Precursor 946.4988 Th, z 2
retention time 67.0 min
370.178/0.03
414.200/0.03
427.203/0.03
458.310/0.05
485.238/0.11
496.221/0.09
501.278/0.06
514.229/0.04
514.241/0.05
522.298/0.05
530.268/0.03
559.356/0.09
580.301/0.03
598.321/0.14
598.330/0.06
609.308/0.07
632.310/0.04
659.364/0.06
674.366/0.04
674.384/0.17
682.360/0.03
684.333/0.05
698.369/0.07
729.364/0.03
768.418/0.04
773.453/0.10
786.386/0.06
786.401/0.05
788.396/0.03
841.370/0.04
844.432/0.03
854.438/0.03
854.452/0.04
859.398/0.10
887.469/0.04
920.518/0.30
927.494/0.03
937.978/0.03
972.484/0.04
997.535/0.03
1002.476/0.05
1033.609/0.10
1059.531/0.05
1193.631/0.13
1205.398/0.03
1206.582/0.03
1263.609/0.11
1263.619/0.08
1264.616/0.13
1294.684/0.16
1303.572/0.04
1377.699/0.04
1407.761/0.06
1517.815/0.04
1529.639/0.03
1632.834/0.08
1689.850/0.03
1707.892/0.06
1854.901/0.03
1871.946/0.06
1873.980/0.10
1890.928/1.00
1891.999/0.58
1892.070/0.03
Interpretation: AIGDQLTC(cam)IFVDTGLLR
Confidence: almost certain
Alternatives: nothing close
Modifications: carbamidomethylation on C8
Formula: C83H138N22O26S
Error: -2.3 ppm
Intensity explained: 45%
Protein match: GMP synthase [glutamine-hydrolyzing] (guaA, A0A3M7LCH9)
Position in protein: 235-251
Protein's organism: Chryseobacterium nematophagum
Order taken from the database: A1-I2, G3-D4, G14-R17
Matched peaks:
m/z 414.200: internal-IGDQ
m/z 458.310: y4
m/z 485.238: b5
m/z 559.356: y5
m/z 598.321: b6
m/z 674.384: y6
m/z 768.418: y13^2+
m/z 773.453: y7
m/z 854.438: y15^2+
m/z 859.398: b8
m/z 920.518: y8
m/z 937.978: prec-NH3^2+
m/z 972.484: b9
m/z 1033.609: y9
m/z 1193.631: y10
m/z 1294.684: y11
m/z 1407.761: y12
m/z 1517.815: y13-H2O
m/z 1632.834: y14-H2O
m/z 1689.850: y15-H2O
m/z 1707.892: y15
m/z 1891.999: prec

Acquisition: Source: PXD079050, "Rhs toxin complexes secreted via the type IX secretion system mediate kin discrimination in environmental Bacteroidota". The sample originates from Chryseobacterium nematophagum. Sample conditions: material: culture supernatant (secreted proteins); time: overnight culture; extract: TCA precipitation. Cleavage enzyme: trypsin. The data come from timsTOF HT.